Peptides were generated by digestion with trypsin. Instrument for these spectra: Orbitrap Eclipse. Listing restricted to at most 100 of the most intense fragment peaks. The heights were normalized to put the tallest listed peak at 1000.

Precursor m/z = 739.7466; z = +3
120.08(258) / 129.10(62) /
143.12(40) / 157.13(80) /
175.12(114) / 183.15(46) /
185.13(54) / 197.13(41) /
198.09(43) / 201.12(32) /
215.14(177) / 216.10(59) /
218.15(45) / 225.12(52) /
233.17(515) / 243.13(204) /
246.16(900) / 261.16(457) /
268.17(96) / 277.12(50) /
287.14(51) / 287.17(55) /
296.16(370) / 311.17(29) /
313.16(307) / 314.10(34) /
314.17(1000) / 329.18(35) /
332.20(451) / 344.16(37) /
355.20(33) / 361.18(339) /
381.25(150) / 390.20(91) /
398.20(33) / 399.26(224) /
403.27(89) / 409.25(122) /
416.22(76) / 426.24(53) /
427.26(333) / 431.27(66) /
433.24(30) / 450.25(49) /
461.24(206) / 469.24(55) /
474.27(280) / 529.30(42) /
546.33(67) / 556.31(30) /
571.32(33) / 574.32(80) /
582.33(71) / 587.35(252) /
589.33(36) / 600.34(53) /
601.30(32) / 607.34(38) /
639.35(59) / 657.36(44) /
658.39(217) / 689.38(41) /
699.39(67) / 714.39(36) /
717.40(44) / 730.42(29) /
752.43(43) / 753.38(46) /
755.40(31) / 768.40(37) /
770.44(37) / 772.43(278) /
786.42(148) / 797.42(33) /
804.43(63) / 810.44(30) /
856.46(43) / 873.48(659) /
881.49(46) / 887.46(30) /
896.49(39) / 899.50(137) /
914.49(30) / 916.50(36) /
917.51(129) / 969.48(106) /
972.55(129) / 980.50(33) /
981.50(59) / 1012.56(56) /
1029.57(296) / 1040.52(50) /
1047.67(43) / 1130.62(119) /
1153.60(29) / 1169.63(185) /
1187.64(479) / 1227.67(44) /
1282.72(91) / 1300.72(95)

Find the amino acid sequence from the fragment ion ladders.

The neutral mass is 2216.218 Da for the 3+ precursor at m/z 739.7466.

Reading from the C-terminal end, the y series starts at water plus a proton (19.018):
y1 175.12: +156.10 = R
y2 246.16: +71.04 = A
y3 361.18: +115.02 = maybe D
y4 474.27: +113.09 = L/I
y5 587.35: +113.08 = L/I
y6 658.39: +71.04 = A
y7 772.43: +114.04 = N
y8 873.48: +101.05 = T
y9 972.55: +99.07 = V
y10 1029.57: +57.02 = G
y11 1130.62: +101.05 = T
y12 1187.64: +57.02 = G
y13 1300.72: +113.08 = L/I
How far from the last y ion to MH+? 916.51 = a stretch of undetermined residues

b series, reading in from the N-terminus, initial value a proton (1.007):
b2 261.16: +260.15 = possibly F + L/I
b3 332.20: +71.04 = A
b4 431.27: +99.07 = V
b6 589.33: +158.06 = possibly A + S, or G + T
b ion 717.40: +128.07 = possibly Q, or A + G
b ion 804.43: +87.03 = S
b ion 917.51: +113.08 = L/I

Result: {260.15}AV{158.06}{128.07}SLLGTGVTNALL{115.02}AR, incomplete where a mass is shown. Each L may be isoleucine.

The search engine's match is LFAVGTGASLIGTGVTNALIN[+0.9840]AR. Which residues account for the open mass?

The gap of 260.15 is LF, calculated 260.152.
The gap of 158.06 is GT, calculated 158.069.
The gap of 128.07 is GA, calculated 128.059.
The gap of 115.02 is N[+0.9840], calculated 115.027.
Calculated mass 2216.216 Da; observed 2216.218 Da.

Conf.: almost certain
Ions assigned:
- y_2, 246.16
- y_8, 873.48
- a_2, 233.17
- y_12, 1187.64
- b_2, 261.16
- b_3, 332.20
- y_3, 361.18
- y_10, 1029.57
- y_4, 474.27
- y_7, 772.43
- imm(F), 120.08
- y_5, 587.35
- y_6, 658.39
- y_12-H2O, 1169.63
- b_9-H2O, 786.42
- b_10-H2O, 899.50
- b_10, 917.51
- y_9, 972.55
- y_11, 1130.62
- y_1, 175.12
- y_13, 1300.72
- y_13-H2O, 1282.72
- a_4, 403.27
- AL-CO internal, 157.13
- b_4, 431.27
- b_9, 804.43
- TN internal, 216.10
- AL internal, 185.13
- TNA internal, 287.14
- b_8, 717.40
- b_14-H2O, 1227.67
- y_8-NH3, 856.46
- TN-H2O internal, 198.09
- y_3-NH3, 344.16
- b_6, 589.33
- AVGT internal, 329.18
- b_6-H2O, 571.32
- SL internal, 201.12
- y_7-NH3, 755.40